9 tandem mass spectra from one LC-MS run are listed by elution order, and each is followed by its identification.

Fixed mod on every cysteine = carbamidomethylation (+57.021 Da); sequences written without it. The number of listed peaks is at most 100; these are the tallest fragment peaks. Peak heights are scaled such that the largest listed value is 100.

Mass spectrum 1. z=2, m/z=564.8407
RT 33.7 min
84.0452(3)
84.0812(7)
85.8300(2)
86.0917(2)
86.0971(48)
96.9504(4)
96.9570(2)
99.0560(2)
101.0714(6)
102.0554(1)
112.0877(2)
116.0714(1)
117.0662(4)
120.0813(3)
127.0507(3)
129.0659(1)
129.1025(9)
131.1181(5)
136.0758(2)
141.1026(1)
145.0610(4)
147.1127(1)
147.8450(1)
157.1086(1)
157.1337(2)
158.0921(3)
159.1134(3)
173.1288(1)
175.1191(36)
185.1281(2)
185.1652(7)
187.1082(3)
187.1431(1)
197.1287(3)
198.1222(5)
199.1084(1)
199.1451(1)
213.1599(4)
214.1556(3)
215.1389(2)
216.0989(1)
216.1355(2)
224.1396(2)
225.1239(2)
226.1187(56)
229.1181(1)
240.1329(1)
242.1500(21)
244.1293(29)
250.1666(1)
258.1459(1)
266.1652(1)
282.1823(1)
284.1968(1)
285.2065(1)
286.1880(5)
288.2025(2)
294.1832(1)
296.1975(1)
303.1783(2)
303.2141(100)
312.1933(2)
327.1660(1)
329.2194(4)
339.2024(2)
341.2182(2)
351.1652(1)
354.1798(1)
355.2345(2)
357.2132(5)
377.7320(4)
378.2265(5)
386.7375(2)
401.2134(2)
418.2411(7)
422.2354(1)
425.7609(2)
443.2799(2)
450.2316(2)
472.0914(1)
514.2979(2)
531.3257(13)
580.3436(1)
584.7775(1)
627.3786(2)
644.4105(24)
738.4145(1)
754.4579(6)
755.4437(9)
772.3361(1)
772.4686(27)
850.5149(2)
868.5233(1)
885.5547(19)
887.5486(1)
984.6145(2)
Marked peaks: y1 at 175.1191, y2 at 303.2141, y3 at 418.2411, y4 at 531.3257, y5 at 644.4105, y6 at 772.4686, y6 2+ at 386.7375, y7 at 885.5547, y7 2+ at 443.2799, y8 at 984.6145, b2 at 145.0610, b3 at 244.1293, b4 at 357.2132, y1-H2O at 157.1086, y1-NH3 at 158.0921, y2-NH3 at 286.1880, y3-NH3 at 401.2134, y4-NH3 at 514.2979, y5-NH3 at 627.3786, y6-H2O at 754.4579, y6-NH3 at 755.4437, y6-H2O 2+ at 377.7320, y6-NH3 2+ at 378.2265, y7-NH3 at 868.5233, b2-H2O at 127.0507, b3-H2O at 226.1187, b4-H2O at 339.2024, b6-H2O at 580.3436, a2 at 117.0662, a3 at 216.1355, a4 at 329.2194, int SV-CO at 159.1134, int VL-CO at 185.1652, int SV at 187.1082, int VL at 213.1599, int LQ-CO at 214.1556, int LD at 229.1181, int LQ at 242.1500, int VLQ at 341.2182, int LQI at 355.2345, imm(Q-NH3) at 84.0452, imm(K-NH3) at 84.0812, imm(L/I) at 86.0971, imm(Q) at 101.0714, imm(R-NH3) at 112.0877
Call: GSVLQILDKR
Conf.: firm, 99%
Competing matches: none close
Calculated monoisotopic mass: 1127.6663 Da; Bond coverage: 8 of 9; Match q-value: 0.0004; Observed mass: 1127.667 Da; Residues the ladder does not order: G1-S2

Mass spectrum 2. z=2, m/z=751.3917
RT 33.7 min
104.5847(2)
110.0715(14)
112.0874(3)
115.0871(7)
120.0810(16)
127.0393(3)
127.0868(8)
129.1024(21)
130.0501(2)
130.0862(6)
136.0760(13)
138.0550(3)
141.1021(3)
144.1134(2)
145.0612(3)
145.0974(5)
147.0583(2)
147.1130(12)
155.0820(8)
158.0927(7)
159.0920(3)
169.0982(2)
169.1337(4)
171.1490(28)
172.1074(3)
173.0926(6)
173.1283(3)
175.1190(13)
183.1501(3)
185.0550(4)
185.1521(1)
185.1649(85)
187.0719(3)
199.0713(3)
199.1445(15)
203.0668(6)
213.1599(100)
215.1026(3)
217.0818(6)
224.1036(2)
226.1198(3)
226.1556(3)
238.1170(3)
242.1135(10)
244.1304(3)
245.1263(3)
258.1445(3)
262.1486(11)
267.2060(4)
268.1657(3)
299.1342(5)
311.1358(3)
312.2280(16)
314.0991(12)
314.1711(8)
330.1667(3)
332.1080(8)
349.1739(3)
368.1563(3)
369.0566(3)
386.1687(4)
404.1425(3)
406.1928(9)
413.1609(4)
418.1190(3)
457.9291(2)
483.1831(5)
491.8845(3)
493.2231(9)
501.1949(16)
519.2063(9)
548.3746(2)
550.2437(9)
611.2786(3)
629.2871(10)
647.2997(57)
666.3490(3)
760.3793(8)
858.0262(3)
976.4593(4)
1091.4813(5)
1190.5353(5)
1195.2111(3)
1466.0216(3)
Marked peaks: y1 at 147.1130, y3 at 349.1739, y4 at 406.1928, y5 at 493.2231, y6 at 550.2437, y7 at 647.2997, y8 at 760.3793, y10 at 976.4593, y11 at 1091.4813, y12 at 1190.5353, b2 at 213.1599, b3 at 312.2280, y1-H2O at 129.1024, y1-NH3 at 130.0862, y2-H2O at 244.1304, y7-H2O at 629.2871, a2 at 185.1649, int PG-CO at 127.0868, int GS at 145.0612, int PG at 155.0820, int VV-CO at 171.1490, int DS-H2O at 185.0550, int SE-H2O at 199.0713, int VV at 199.1445, int DS at 203.0668, int VD at 215.1026, int SE at 217.0818, int PGS-H2O at 224.1036, int PGS at 242.1135, int LPG at 268.1657, int PGSG at 299.1342, int DSE-H2O at 314.0991, int VVD at 314.1711, int SEL at 330.1667, int DSE at 332.1080, int PGSGS at 386.1687, int PGSGSD at 501.1949
Call: IVVVDSELPGSGSDK
Conf.: firm, 99%
Competing matches: none close
Calculated monoisotopic mass: 1500.7672 Da; Bond coverage: 11 of 14; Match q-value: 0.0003; Observed mass: 1500.769 Da; Residues the ladder does not order: I1-V2, S6-E7, S13-D14

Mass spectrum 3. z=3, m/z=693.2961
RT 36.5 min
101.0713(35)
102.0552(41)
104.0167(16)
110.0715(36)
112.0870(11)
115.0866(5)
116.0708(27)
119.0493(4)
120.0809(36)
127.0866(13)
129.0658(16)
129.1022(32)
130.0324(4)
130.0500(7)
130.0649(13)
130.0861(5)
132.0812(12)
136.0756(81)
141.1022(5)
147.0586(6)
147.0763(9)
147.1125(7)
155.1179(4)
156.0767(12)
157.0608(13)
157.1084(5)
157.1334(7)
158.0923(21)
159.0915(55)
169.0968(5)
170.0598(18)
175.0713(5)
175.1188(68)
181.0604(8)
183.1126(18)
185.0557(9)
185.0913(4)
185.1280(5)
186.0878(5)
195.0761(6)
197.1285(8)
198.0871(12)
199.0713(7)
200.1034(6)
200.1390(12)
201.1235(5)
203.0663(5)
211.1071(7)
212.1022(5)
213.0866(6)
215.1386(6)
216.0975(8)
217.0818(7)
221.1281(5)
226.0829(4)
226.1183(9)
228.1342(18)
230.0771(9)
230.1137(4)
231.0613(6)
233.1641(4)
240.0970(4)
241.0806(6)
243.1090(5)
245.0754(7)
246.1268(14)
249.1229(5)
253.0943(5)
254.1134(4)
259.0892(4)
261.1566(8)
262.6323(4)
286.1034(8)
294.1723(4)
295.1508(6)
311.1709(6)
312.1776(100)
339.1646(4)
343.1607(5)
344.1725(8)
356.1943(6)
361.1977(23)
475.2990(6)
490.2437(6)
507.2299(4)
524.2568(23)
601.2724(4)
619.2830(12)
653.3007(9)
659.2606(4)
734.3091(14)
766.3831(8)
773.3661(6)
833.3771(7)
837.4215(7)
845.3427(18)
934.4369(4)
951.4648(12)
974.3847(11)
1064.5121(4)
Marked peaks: y1 at 175.1188, y2 at 361.1977, y3 at 490.2437, y4 at 619.2830, b4 at 601.2724, b6 at 845.3427, b7 at 974.3847, y1-H2O at 157.1084, y1-NH3 at 158.0923, y2-NH3 at 344.1725, imm(Q) at 101.0713, imm(E) at 102.0552, imm(R-NH3) at 112.0870, imm(W) at 159.0915
Call: WEREEDEEQVEEEWR
Conf.: firm, 99%
Competing matches: none close
Calculated monoisotopic mass: 2076.8661 Da; Bond coverage: 7 of 14; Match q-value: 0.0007; Observed mass: 2076.866 Da; Residues the ladder does not order: W1-E4, E5-D6, E8-E11

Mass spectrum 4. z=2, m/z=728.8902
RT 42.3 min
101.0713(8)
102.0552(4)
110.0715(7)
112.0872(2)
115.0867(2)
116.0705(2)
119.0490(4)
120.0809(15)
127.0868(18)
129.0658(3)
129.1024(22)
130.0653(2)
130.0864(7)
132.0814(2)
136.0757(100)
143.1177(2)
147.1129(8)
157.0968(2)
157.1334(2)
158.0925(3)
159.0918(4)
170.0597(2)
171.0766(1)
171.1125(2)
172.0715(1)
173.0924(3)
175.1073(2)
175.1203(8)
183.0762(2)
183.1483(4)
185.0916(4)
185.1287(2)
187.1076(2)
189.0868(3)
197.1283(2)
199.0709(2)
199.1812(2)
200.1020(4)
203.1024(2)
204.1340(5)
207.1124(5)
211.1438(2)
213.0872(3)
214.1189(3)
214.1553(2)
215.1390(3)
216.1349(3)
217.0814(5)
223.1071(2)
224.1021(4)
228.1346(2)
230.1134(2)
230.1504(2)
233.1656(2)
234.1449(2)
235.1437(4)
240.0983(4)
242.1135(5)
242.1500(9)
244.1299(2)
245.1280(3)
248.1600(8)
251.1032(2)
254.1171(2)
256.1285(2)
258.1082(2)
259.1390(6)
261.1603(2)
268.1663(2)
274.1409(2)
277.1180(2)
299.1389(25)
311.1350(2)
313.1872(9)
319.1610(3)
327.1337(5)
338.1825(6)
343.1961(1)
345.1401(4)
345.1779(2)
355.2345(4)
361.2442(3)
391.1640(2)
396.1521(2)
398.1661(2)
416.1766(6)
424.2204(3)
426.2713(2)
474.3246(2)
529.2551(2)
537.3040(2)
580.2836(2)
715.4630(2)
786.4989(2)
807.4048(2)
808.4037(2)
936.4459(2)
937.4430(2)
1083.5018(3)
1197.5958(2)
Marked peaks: y1 at 147.1129, y2 at 248.1600, y3 at 361.2442, y4 at 474.3246, y6 at 715.4630, y7 at 786.4989, b2 at 327.1337, y1-H2O at 129.1024, y1-NH3 at 130.0864, y2-H2O at 230.1504, b3-H2O at 396.1521, a2 at 299.1389, int QAI at 313.1872, int SEQ at 345.1401, int IQI at 355.2345, int SEQA at 416.1766, int AIQI at 426.2713, imm(Q) at 101.0713, imm(E) at 102.0552, imm(Y) at 136.0757
Call: YYSEQAIQIITK
Conf.: firm, 99%
Competing matches: none close
Calculated monoisotopic mass: 1455.7609 Da; Bond coverage: 7 of 11; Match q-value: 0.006; Observed mass: 1455.766 Da; Residues the ladder does not order: S3-Q5, I7-Q8

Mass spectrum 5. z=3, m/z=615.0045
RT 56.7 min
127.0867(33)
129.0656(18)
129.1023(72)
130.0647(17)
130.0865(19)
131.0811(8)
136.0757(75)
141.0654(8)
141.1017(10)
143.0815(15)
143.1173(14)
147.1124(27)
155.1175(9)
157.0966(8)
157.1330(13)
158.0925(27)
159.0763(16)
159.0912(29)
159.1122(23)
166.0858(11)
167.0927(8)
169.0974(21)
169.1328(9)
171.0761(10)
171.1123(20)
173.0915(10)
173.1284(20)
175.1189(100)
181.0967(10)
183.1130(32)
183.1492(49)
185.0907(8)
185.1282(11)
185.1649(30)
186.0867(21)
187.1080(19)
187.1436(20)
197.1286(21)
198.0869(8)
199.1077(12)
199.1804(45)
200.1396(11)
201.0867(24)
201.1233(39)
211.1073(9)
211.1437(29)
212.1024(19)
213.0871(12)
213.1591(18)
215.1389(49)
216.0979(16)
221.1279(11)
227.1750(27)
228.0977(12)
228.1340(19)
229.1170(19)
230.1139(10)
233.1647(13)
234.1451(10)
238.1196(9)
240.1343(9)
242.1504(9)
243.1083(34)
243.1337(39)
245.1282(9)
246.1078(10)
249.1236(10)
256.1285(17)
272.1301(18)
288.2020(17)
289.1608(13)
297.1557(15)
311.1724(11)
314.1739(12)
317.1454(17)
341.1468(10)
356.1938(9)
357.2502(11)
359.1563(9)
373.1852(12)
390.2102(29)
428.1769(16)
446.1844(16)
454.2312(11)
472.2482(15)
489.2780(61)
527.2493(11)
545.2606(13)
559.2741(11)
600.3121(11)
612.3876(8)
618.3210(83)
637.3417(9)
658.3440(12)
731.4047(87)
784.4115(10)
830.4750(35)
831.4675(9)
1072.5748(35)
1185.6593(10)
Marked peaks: y1 at 175.1189, y2 at 289.1608, y3 at 390.2102, y4 at 489.2780, y5 at 618.3210, y6 at 731.4047, y7 at 830.4750, y10 at 1072.5748, y11 at 1185.6593, b2 at 187.1080, b6 at 545.2606, b7 at 658.3440, y1-NH3 at 158.0925, y3-NH3 at 373.1852, y4-NH3 at 472.2482, y5-H2O at 600.3121, b2-H2O at 169.0974, b3-H2O at 256.1285, b6-H2O at 527.2493, a2 at 159.1122, int SAA-H2O at 212.1024, int SSA-H2O at 228.0977, int IGG at 228.1340, int SAA at 230.1139, int GGQ at 243.1083, int SSA at 246.1078, int AEI at 314.1739, int SSAA at 317.1454, int IGGQ at 356.1938, int SAAE at 359.1563
Call: VSSAAEIIGGQVLEVTNR
Conf.: firm, 99%
Competing matches: none close
Calculated monoisotopic mass: 1841.9847 Da; Bond coverage: 11 of 17; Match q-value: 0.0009; Observed mass: 1841.992 Da; Residues the ladder does not order: V1-S2, S3-E6, G9-Q11

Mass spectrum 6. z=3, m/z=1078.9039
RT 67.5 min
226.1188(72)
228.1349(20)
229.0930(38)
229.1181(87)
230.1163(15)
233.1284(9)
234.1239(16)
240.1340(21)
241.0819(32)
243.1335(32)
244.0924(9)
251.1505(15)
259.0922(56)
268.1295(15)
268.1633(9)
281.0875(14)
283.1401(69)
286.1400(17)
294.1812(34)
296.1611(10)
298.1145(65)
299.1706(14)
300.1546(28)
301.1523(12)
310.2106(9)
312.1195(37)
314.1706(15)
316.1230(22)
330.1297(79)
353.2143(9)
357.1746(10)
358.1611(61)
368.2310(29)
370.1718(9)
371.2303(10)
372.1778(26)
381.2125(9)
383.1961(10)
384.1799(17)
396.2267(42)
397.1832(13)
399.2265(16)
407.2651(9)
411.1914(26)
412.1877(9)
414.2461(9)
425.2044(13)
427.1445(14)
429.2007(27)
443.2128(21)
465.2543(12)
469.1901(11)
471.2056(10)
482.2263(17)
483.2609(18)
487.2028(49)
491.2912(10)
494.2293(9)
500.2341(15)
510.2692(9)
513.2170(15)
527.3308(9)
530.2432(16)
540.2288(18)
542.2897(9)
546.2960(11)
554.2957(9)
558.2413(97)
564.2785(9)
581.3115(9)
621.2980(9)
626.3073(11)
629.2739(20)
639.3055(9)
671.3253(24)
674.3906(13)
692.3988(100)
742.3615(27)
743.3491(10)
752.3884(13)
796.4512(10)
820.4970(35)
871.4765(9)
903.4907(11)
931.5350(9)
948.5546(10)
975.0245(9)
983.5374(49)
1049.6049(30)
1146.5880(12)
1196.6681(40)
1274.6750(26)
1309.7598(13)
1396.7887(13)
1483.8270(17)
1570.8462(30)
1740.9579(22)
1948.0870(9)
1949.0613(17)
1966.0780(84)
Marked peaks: y2 at 294.1812, y3 at 407.2651, y6 at 692.3988, y7 at 820.4970, y8 at 948.5546, y9 at 1049.6049, y10 at 1196.6681, y11 at 1309.7598, y12 at 1396.7887, y13 at 1483.8270, y14 at 1570.8462, y16 at 1740.9579, y18 at 1966.0780, y18 2+ at 983.5374, b2 at 229.1181, b3 at 358.1611, b4 at 487.2028, b5 at 558.2413, b6 at 671.3253, b7 at 742.3615, y4-NH3 at 491.2912, y6-H2O at 674.3906, y8-NH3 at 931.5350, y18-NH3 at 1949.0613, y18-NH3 2+ at 975.0245, b4-H2O at 469.1901, b5-H2O at 540.2288, a5 at 530.2432, int PQ at 226.1188, int LN at 228.1349, int NN at 229.0930, int EE-H2O at 241.0819, int LE at 243.1335, int EE at 259.0922, int PST-H2O at 268.1295, int PQG at 283.1401, int PST at 286.1400, int EAI-H2O at 296.1611, int NNS-H2O at 298.1145, int ALN at 299.1706, int NSV at 301.1523, int EEA-H2O at 312.1195, int EAI at 314.1706, int NNS at 316.1230, int EEA at 330.1297, int LEE at 372.1778, int PQGL at 396.2267, int PSTI at 399.2265, int LEEA at 443.2128, int PSTIF at 546.2960
Call: DLEEAIALNNSVPQGLSSSIFTQKPSTIFK
Conf.: firm, 99%
Competing matches: none close
Calculated monoisotopic mass: 3233.6820 Da; Bond coverage: 19 of 29; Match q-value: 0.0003; Observed mass: 3233.690 Da; Residues the ladder does not order: D1-L2, L8-V12, P13-Q14, G15-L16, P25-T27, F29-K30

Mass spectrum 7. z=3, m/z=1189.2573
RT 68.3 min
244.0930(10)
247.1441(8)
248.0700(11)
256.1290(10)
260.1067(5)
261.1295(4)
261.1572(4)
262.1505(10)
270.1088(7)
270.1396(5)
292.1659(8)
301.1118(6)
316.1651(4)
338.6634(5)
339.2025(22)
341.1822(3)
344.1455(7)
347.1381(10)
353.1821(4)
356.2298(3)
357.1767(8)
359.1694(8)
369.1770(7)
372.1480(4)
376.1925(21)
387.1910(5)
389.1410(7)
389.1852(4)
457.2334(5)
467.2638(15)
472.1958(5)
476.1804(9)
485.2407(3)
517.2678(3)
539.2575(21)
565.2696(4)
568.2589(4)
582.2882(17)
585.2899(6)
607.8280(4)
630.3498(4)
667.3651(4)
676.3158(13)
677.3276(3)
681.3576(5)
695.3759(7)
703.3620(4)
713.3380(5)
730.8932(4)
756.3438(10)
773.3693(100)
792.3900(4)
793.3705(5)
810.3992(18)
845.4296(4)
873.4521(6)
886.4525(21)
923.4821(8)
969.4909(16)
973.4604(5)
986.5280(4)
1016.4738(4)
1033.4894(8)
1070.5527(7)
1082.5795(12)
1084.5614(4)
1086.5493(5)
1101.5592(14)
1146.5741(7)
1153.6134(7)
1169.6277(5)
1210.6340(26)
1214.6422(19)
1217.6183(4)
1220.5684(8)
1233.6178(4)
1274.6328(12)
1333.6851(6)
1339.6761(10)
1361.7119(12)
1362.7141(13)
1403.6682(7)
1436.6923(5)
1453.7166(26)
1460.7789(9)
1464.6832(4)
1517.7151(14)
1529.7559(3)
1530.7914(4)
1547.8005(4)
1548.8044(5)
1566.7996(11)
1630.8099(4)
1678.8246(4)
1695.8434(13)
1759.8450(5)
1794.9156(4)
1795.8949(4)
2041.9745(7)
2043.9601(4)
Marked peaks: y2 at 262.1505, y3 at 376.1925, y4 at 539.2575, y5 at 676.3158, y5 2+ at 338.6634, y6 at 773.3693, y6 2+ at 387.1910, y7 at 886.4525, y8 at 1033.4894, y9 at 1146.5741, y10 at 1217.6183, y11 at 1274.6328, y12 at 1403.6682, y13 at 1517.7151, y14 at 1630.8099, y15 at 1759.8450, b2 at 292.1659, b7 at 873.4521, b8 at 986.5280, b9 at 1101.5592, b10 at 1214.6422, b10 2+ at 607.8280, b11 at 1361.7119, b11 2+ at 681.3576, b12 at 1460.7789, b12 2+ at 730.8932, b13 at 1547.8005, y3-NH3 at 359.1694, y4-H2O 2+ at 261.1295, y6-NH3 at 756.3438, y8-CH4SO at 969.4909, y9-CH4SO at 1082.5795, y10-CH4SO at 1153.6134, y11-CH4SO at 1210.6340, y12-CH4SO at 1339.6761, y13-CH4SO at 1453.7166, y14-CH4SO at 1566.7996, y15-CH4SO at 1695.8434, y16-CH4SO at 1794.9156, y18-CH4SO at 2041.9745, b13-NH3 at 1530.7914, int QD at 244.0930, int FV at 247.1441, int SC at 248.0700, int CV at 260.1067, int NEG at 301.1118, int PQL at 339.2025, int DLD at 344.1455, int VSC at 347.1381, int LQD at 357.1767, int YPQ at 389.1852, int PQLQ at 467.2638, int SCVE at 476.1804, int PQLQD at 582.2882, int PQLQDL at 695.3759, b11 13C at 1362.7141, b13 13C at 1548.8044
Call: KYPQLQDLDLFVSCVEINEGALM[Oxidation]LPHYNSR
Conf.: firm, 99%
Competing matches: none close
Calculated monoisotopic mass: 3564.7381 Da; Bond coverage: 22 of 29; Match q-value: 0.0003; Observed mass: 3564.750 Da; Residues the ladder does not order: K1-Y2, P3-D7, C14-V15, S29-R30

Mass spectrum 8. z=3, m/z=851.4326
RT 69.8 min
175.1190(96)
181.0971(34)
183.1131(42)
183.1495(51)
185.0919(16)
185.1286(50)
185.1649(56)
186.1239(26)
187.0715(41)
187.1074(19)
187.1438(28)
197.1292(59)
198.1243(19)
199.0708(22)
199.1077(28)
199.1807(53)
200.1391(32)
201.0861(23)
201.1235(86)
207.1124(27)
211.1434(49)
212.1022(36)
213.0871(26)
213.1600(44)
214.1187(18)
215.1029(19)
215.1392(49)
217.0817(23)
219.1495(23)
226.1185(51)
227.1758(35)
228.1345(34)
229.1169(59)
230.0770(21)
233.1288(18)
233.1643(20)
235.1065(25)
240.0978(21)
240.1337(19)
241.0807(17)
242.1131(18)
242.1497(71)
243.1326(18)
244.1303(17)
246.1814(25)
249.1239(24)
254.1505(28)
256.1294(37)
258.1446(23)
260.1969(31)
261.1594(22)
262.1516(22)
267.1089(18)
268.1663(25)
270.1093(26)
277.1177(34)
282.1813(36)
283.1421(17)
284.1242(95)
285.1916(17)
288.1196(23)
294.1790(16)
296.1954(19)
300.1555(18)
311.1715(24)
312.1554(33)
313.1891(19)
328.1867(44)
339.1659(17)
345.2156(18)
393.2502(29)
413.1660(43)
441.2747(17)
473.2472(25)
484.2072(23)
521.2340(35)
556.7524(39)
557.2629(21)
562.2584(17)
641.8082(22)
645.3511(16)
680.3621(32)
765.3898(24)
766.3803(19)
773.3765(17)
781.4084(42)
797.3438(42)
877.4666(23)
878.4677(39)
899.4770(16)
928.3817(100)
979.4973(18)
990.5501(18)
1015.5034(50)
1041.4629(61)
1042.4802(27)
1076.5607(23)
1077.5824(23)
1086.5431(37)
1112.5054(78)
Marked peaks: y2 at 246.1814, y3 at 393.2502, y3 2+ at 197.1292, y6 at 680.3621, y7 at 781.4084, y9 at 1015.5034, y10 at 1086.5431, y17 2+ at 878.4677, b8 at 797.3438, b9 at 928.3817, b10 at 1041.4629, b10 2+ at 521.2340, b11 at 1112.5054, b11 2+ at 556.7524, b13 2+ at 641.8082, b3-H2O at 242.1131, int ATA-H2O at 226.1185, int AIG at 242.1497, int ATA at 244.1303, int GTE-H2O at 270.1093, int GTE at 288.1196, int AIGA at 313.1891
Call: SATAHEEAMLAIGALAYATGTEFVK
Conf.: good, 90%
Competing matches: none close
Calculated monoisotopic mass: 2551.2628 Da; Bond coverage: 11 of 24; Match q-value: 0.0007; Observed mass: 2551.276 Da; Residues the ladder does not order: S1-A8, I12-G13, A14-L15, Y17-A18, G20-E22, V24-K25

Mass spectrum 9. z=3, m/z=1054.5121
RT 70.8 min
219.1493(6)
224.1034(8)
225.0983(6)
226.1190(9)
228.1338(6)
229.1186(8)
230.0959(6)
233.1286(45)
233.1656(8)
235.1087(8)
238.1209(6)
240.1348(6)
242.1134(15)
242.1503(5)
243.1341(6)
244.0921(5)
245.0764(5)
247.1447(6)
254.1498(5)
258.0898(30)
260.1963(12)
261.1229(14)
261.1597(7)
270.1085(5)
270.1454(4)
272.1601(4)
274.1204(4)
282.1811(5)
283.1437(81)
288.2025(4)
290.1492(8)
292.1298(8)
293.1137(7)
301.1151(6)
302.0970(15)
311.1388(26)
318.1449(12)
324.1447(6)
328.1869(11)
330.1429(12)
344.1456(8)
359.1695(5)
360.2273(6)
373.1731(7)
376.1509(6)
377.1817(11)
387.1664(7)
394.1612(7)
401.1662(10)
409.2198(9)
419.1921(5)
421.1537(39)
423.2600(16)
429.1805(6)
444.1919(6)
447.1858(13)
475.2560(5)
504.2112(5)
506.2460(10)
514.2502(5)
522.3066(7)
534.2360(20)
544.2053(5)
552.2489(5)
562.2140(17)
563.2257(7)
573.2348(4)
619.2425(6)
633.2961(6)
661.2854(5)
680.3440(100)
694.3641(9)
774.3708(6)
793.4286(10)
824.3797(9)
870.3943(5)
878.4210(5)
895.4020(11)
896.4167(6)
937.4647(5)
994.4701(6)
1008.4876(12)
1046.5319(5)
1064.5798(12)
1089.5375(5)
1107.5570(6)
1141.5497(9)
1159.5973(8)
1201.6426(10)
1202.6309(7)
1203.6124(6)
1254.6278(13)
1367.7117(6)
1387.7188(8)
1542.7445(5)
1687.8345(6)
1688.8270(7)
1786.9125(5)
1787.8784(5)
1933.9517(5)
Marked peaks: y2 at 260.1963, y3 at 423.2600, y5 at 680.3440, y6 at 793.4286, y9 at 1064.5798, y10 at 1201.6426, y11 at 1387.7188, y11 2+ at 694.3641, y14 at 1687.8345, y15 at 1786.9125, y16 at 1933.9517, b2 at 311.1388, b5 at 552.2489, b5-H2O at 534.2360, a2 at 283.1437, int SGP-H2O at 224.1034, int SGP at 242.1134, int SAL-H2O at 254.1498, int SAL at 272.1601, int FSG-H2O at 274.1204, int FSG at 292.1298, int AND at 301.1151, int GED at 302.0970, int GPY at 318.1449, int DVI at 328.1869, int EDV at 344.1456, int VIF at 360.2273, int GEDV at 401.1662, int HSAL at 409.2198, int PCY at 421.1537, int PYGE at 447.1858, int DVIF at 475.2560, int PYGED at 562.2140, int PYGEDV at 661.2854, y14 13C at 1688.8270
Call: YFSGPYGEDVIFVANDWHSALIPCYLK
Conf.: good, 90%
Competing matches: none close
Calculated monoisotopic mass: 3160.5004 Da; Bond coverage: 12 of 26; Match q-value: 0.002; Observed mass: 3160.514 Da; Residues the ladder does not order: Y1-F2, S3-P5, Y6-I11, A14-D16, S19-L21, P23-C24, L26-K27

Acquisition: Proteins were subjected to digestion with trypsin. Fragmentation technique: HCD.